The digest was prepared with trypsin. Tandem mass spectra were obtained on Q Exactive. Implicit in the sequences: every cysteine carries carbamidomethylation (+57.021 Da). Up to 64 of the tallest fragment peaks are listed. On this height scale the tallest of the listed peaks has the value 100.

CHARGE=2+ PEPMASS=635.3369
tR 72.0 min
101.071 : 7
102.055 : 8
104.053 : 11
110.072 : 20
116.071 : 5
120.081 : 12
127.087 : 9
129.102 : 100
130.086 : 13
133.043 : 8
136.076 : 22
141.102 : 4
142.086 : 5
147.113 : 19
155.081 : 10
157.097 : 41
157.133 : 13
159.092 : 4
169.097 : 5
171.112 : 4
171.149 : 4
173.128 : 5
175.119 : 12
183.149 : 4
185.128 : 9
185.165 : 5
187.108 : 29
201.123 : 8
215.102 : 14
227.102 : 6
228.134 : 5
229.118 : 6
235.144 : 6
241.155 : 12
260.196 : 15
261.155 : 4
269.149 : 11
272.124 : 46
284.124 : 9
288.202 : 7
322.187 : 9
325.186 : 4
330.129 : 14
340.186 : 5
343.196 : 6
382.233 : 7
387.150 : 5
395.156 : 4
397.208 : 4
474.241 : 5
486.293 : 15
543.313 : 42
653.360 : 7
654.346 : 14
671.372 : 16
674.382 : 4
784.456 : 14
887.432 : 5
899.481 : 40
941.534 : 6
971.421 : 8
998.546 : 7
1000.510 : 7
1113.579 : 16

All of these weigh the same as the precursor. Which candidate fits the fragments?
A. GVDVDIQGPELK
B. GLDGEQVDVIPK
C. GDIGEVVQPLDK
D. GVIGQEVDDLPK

A (GVDVDIQGPELK).

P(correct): 99%
Ion assignments: 147.113 = y1; 260.196 = y2; 486.293 = y4; 543.313 = y5; 671.372 = y6; 784.456 = y7; 899.481 = y8; 998.546 = y9; 1113.579 = y10; 157.097 = b2; 272.124 = b3; 130.086 = y1-NH3; 653.360 = y6-H2O; 654.346 = y6-NH3; 129.102 = a2; 127.087 = int(GP-CO); 155.081 = int(GP); 187.108 = int(VD-CO); 201.123 = int(DI-CO); 215.102 = int(VD); 227.102 = int(PE); 229.118 = int(DI); 284.124 = int(GPE); 330.129 = int(DVD); 340.186 = int(PEL); 397.208 = int(GPEL); 101.071 = imm. Q; 102.055 = imm. E